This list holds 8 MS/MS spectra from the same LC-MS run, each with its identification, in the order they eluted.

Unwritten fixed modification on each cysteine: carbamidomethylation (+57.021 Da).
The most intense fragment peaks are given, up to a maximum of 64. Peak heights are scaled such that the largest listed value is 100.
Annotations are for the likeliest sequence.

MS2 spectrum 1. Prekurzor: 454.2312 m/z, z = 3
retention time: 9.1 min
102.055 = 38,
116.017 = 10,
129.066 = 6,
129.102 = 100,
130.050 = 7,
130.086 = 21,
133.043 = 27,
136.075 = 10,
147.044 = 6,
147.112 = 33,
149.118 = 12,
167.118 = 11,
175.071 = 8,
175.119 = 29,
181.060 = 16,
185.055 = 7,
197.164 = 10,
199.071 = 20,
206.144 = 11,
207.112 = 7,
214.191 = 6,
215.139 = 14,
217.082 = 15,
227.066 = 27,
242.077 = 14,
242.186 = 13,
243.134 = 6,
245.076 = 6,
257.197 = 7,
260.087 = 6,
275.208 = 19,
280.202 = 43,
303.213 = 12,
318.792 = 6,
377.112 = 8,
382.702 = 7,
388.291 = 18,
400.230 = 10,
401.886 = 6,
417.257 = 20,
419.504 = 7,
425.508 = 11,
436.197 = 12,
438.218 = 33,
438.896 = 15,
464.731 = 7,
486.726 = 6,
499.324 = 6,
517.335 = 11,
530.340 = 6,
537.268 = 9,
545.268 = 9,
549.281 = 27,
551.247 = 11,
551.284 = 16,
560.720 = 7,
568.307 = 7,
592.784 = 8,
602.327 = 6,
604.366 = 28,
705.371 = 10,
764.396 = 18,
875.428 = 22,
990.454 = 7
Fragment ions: y1 147.112, y2 275.208, y3 388.291, y4 517.335, y5 604.366, y6 764.396, y6++ 382.702, y7 875.428, y7++ 438.218, y8 990.454, b2 242.186, y1-H2O 129.102, y1-NH3 130.086, y2-H2O 257.197, y4-H2O 499.324, y8-H2O++ 486.726, y9-H2O++ 551.247, a2 214.191, internal-CSE 377.112, imm. E 102.055, imm. C(cam) 133.043
Shortlist:
  KLEDE(-h2o)CSELKK, probability 85%
  other, probability 15%
Modifications: dehydration on E5; Share of listed intensity explained: 46%; Bond coverage: 9 of 10; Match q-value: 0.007; Precursor neutral mass: 1359.672 Da

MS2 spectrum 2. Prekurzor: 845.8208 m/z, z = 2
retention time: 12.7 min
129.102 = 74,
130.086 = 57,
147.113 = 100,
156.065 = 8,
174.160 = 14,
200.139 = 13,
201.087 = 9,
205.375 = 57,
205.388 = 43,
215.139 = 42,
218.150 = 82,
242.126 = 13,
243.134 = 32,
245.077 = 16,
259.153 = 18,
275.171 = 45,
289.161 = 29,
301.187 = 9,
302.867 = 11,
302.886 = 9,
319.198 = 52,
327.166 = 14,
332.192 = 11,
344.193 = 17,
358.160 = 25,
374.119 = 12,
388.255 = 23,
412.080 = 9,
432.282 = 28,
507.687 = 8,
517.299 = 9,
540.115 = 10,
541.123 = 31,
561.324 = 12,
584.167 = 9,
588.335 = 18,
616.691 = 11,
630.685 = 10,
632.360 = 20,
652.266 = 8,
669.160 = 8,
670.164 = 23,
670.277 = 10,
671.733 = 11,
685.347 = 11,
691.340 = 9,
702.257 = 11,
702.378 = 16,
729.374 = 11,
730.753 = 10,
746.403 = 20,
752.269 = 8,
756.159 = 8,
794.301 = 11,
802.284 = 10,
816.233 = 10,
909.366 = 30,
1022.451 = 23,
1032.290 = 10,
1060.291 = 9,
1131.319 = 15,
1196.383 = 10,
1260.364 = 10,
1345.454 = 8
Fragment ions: y1 147.113, y2 218.150, y3 319.198, y4 432.282, y5 561.324, y6 632.360, y7 746.403, b2 243.134, b3 358.160, b4 540.115, b5 669.160, y1-H2O 129.102, y1-NH3 130.086, y2-H2O 200.139, y3-H2O 301.187, y7-NH3 729.374, a2 215.139
Shortlist:
  LEDEEEM(ox)NAELTAK and an iron(III) ion in place of three protons (+52.911 Da), position not fixed by the fragments, probability 90%
Precursor neutral mass: 1689.627 Da

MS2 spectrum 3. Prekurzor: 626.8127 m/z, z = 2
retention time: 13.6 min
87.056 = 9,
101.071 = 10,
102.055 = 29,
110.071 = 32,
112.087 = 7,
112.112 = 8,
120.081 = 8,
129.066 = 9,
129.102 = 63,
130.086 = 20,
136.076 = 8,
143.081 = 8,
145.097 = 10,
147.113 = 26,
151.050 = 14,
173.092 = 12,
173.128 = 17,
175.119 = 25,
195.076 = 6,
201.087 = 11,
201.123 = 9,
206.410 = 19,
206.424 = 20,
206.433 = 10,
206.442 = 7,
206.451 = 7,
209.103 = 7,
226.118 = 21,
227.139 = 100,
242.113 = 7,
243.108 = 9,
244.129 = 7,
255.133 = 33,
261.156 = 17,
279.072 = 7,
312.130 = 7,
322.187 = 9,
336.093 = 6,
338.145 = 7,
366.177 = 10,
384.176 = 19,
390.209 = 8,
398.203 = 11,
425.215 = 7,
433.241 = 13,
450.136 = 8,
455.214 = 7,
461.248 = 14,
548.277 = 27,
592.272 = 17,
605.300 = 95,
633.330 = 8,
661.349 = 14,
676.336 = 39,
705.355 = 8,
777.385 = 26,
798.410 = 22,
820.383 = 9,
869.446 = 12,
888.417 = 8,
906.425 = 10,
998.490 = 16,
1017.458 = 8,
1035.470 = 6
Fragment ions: y1 147.113, y2 261.156, y4 433.241, y6 661.349, y7 798.410, y8 869.446, y9 998.490, b2 255.133, b3 384.176, b4 455.214, b5 592.272, b6 705.355, b7 820.383, y1-H2O 129.102, y1-NH3 130.086, y2-NH3 244.129, a2 227.139, internal-AHI 322.187, internal-EAH 338.145, internal-HID 366.177, imm. N 87.056, imm. E 102.055, imm. H 110.071
Shortlist:
  (+26)-DLEAHIDTANK, probability 85%
  other, probability 15%
Modifications: an acetaldehyde adduct on the N-terminus; Share of listed intensity explained: 47%; Bond coverage: 8 of 10; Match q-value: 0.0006; Precursor neutral mass: 1251.611 Da

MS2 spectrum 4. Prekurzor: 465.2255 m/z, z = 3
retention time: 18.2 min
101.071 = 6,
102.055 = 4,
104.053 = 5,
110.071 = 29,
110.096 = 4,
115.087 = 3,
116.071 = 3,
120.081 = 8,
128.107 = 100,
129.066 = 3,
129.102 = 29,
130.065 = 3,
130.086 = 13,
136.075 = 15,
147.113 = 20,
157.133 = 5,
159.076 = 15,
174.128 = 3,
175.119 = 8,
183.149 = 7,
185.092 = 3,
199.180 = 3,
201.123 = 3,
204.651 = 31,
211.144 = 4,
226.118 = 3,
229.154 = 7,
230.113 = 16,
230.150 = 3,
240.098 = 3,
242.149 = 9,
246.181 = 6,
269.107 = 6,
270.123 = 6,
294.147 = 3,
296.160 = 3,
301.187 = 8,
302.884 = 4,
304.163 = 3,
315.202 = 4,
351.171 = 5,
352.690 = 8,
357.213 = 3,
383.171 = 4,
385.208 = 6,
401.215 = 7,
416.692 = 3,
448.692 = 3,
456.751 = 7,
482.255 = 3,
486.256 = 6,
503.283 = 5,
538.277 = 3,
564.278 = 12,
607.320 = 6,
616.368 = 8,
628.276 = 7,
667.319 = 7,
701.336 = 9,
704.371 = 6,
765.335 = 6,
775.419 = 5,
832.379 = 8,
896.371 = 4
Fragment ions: y1 147.113, y2 294.147, y5 628.276, y6 765.335, y6++ 383.171, y7 896.371, y7++ 448.692, b4 385.208, y1-H2O 129.102, y1-NH3 130.086, y2-CH4SO 230.150, y4-CH4SO 401.215, y5-CH4SO 564.278, y6-CH4SO 701.336, y6-CH4SO++ 351.171, y7-CH4SO 832.379, y7-CH4SO++ 416.692, b3-H2O 296.160, a1 128.107, a2 229.154, a4 357.213, internal-GA-CO 101.071, internal-GA 129.066, internal-TG 159.076, internal-TGA 230.113, internal-GAI 242.149, internal-MH 269.107, imm. M 104.053, imm. H 110.071, imm. Y 136.075
Shortlist:
  (ac)-LTGAIMHYGNM(ox)K, probability 85%
  other, probability 15%
Modifications: acetylation on the N-terminus and oxidation on M11; Share of listed intensity explained: 65%; Bond coverage: 6 of 11; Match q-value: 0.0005; Precursor neutral mass: 1392.655 Da

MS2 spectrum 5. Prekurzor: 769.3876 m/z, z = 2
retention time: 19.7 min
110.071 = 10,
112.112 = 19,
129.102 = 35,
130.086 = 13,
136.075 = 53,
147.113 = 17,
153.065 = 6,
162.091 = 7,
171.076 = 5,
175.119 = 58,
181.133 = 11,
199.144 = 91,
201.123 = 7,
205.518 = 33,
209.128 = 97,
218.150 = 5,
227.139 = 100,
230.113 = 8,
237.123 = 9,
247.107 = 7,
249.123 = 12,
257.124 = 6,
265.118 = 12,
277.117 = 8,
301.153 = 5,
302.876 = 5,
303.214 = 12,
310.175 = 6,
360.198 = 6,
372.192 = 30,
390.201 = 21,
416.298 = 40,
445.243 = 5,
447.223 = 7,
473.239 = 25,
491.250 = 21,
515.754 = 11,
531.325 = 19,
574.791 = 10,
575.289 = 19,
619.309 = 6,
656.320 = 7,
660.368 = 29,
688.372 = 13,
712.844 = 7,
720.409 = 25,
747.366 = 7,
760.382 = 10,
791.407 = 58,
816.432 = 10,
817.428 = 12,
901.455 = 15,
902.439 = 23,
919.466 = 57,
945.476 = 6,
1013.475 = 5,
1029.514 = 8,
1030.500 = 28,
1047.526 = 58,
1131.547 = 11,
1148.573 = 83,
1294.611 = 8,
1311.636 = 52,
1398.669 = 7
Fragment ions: y1 175.119, y2 303.214, y3 416.298, y4 531.325, y5 660.368, y6 791.407, y7 919.466, y8 1047.526, y9 1148.573, y9++ 574.791, y10 1311.636, y10++ 656.320, y11 1398.669, b2 227.139, b3 390.201, b4 491.250, b5 619.309, b6 747.366, y7-H2O 901.455, y7-NH3 902.439, y8-H2O 1029.514, y8-NH3 1030.500, y8-NH3++ 515.754, y9-NH3 1131.547, y10-NH3 1294.611, b2-H2O 209.128, b3-H2O 372.192, b4-H2O 473.239, a1 112.112, a2 199.144, precursor-H2O++ 760.382, internal-TQ 230.113, internal-YT-CO 237.123, internal-YT-H2O 247.107, internal-QQ 257.124, internal-YT 265.118, imm. Y 136.075
Shortlist:
  (+26)-LSYTQQMEDLKR, probability 90%
Modifications: an acetaldehyde adduct on the N-terminus; Share of listed intensity explained: 79%; Bond coverage: 11 of 11; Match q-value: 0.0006; Precursor neutral mass: 1536.761 Da

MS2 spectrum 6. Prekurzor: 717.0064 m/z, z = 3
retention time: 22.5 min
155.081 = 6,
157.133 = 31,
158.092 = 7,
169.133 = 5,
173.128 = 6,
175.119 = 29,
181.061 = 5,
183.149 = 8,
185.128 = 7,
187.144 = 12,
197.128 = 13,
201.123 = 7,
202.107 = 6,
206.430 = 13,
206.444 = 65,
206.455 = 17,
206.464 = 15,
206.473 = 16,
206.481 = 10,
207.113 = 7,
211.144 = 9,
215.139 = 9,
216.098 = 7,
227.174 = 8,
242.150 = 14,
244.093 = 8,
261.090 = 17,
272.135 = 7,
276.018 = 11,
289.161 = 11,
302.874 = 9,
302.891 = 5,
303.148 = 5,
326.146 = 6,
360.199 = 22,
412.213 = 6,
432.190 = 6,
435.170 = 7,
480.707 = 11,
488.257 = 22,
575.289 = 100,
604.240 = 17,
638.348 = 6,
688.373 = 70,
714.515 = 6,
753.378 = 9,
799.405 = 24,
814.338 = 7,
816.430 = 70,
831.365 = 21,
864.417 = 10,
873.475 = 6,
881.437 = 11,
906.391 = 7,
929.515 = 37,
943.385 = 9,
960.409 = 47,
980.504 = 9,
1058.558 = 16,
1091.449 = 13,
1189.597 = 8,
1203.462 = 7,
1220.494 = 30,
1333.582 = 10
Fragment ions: y1 175.119, y2 289.161, y3 360.199, y4 488.257, y5 575.289, y6 688.373, y7 816.430, y8 929.515, y9 1058.558, y10 1189.597, b2 303.148, b3 432.190, b5 604.240, b7 831.365, b8 960.409, b8++ 480.707, b9 1091.449, b10 1220.494, b11 1333.582, y1-NH3 158.092, y2-NH3 272.135, y7-NH3 799.405, b7-NH3 814.338, b8-NH3 943.385, b10-NH3 1203.462, internal-LS-CO 173.128, internal-LS 201.123, internal-SQ 216.098, internal-IQ 242.150, internal-NE 244.093, internal-ME 261.090
Shortlist:
  (carb)-KMEGDLNEMEIQLSQANR, probability 85%
  other, probability 15%
Modifications: carbamylation on the N-terminus; Share of listed intensity explained: 64%; Bond coverage: 14 of 17; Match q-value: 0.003; Precursor neutral mass: 2147.997 Da

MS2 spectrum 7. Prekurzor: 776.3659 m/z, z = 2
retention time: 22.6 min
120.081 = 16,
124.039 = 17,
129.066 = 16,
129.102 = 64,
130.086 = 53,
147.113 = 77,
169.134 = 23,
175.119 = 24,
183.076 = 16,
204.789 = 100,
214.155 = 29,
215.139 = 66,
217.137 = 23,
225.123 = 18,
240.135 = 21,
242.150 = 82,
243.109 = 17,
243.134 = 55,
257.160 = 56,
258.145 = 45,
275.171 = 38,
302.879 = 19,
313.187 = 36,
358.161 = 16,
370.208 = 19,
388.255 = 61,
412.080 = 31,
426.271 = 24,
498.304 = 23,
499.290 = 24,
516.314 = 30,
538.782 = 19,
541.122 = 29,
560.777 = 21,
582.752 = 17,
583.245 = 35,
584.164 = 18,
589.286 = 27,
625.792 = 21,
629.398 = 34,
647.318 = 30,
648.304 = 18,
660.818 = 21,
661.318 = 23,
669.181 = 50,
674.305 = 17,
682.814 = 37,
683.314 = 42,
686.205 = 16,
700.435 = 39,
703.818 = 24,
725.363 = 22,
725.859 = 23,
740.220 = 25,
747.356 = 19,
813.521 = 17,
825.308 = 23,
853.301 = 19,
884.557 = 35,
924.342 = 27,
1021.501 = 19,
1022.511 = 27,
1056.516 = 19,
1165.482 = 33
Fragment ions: y1 147.113, y2 275.171, y3 388.255, y4 516.314, y5 629.398, y6 700.435, y7 813.521, y8 884.557, b2 243.134, b3 358.161, y1-H2O 129.102, y1-NH3 130.086, y2-H2O 257.160, y2-NH3 258.145, y4-H2O 498.304, y4-NH3 499.290, b2-H2O 225.123, a2 215.139, internal-QAL 313.187, internal-QLQ 370.208, internal-LALQ 426.271
Shortlist:
  IEDEQALALQLQK with an iron(III) ion in place of three protons (+52.911 Da); the site is not settled, probability 90%
Precursor neutral mass: 1550.717 Da

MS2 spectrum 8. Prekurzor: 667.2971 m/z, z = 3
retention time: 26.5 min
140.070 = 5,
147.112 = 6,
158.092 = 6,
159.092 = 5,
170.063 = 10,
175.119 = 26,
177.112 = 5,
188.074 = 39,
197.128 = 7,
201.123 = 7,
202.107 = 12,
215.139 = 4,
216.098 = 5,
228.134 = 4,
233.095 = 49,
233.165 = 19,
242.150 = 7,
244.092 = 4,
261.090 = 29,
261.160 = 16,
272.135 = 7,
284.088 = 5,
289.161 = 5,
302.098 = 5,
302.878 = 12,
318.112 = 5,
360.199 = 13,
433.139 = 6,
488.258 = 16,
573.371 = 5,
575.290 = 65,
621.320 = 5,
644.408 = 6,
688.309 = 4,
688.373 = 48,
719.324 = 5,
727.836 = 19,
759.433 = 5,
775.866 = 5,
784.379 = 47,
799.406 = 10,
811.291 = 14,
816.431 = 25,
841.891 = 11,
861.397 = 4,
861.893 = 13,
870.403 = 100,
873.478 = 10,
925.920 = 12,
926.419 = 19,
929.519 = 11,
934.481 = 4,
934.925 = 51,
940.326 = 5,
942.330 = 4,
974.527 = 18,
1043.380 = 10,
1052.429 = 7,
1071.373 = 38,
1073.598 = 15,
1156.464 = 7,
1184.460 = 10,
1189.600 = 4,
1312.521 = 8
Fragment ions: y1 175.119, y2 289.161, y3 360.199, y4 488.258, y5 575.290, y6 688.373, y7 816.431, y8 929.519, y10 1189.600, y12++ 727.836, y13++ 784.379, y14++ 841.891, y15++ 870.403, y16++ 934.925, b2 261.090, b3 318.112, b4 433.139, b7 811.291, b8 942.330, b9 1071.373, b10 1184.460, b11 1312.521, y1-NH3 158.092, y2-NH3 272.135, y7-NH3 799.406, y12-NH3++ 719.324, y13-NH3++ 775.866, y15-H2O++ 861.397, y15-NH3++ 861.893, y16-H2O++ 925.920, y16-NH3++ 926.419, a2 233.095, a9 1043.380, a10 1156.464, internal-LS 201.123, internal-SQ 216.098, internal-LN 228.134, internal-IQ 242.150, internal-EGD-H2O 284.088, internal-EGD 302.098
Shortlist:
  MEGDLNEMEIQLSQANR + a sodium ion in place of a proton (+21.982 Da) (site open), probability 90%
Precursor neutral mass: 1998.869 Da

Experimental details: Sample organism: Mus musculus. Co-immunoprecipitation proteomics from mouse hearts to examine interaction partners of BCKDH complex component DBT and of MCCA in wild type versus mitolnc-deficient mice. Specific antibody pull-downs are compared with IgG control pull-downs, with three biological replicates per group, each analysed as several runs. The proteins were cleaved with trypsin. Spectra were recorded on Q Exactive using HCD fragmentation.